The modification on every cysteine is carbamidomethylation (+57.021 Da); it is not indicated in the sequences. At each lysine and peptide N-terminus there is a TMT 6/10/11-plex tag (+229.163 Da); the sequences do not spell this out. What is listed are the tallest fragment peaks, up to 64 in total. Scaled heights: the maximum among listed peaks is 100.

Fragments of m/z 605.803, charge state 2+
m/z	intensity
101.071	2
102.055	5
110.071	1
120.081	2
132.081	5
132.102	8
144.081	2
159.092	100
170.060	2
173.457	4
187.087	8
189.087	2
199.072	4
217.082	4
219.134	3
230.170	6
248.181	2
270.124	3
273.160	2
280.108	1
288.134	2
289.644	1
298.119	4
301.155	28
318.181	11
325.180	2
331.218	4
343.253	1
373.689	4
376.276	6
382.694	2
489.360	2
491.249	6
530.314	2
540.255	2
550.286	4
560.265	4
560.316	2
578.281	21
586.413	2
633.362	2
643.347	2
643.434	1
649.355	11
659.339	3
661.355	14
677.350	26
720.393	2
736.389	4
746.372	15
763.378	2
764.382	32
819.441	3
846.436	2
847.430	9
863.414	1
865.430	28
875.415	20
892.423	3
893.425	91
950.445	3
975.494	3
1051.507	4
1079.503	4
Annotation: y1 (132.102); y2 (318.181); b1 (331.218); b2 (491.249); b3 (578.281); b4 (677.350); b5 (764.382); b6 (893.425); b7 (1079.503); b3-H2O (560.265); b4-H2O (659.339); b5-H2O (746.372); b6-H2O (875.415); a3 (550.286); a4 (649.355); a5 (736.389); a6 (865.430); a7 (1051.507); int SE-CO (189.087); int SE-H2O (199.072); int SE (217.082); Imm-E (102.055); Imm-W (159.092); cleaved tag (230.170)
Candidate sequences: {"TCSVSEWI": "secure"}
Elemental formula: C50[13C]4H84N11[15N]O17S; Share of listed intensity explained: 74%; Bonds covered: 7 of 7; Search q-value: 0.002; Residues the ladder does not order: none

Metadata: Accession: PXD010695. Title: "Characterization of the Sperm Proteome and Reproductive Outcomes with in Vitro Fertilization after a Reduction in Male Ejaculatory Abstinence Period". The material is from Homo sapiens. Sample details: material: sperm from semen; clinical group: normal. Proteins were digested with trypsin. Fragment spectra were generated by HCD and measured on Orbitrap Fusion.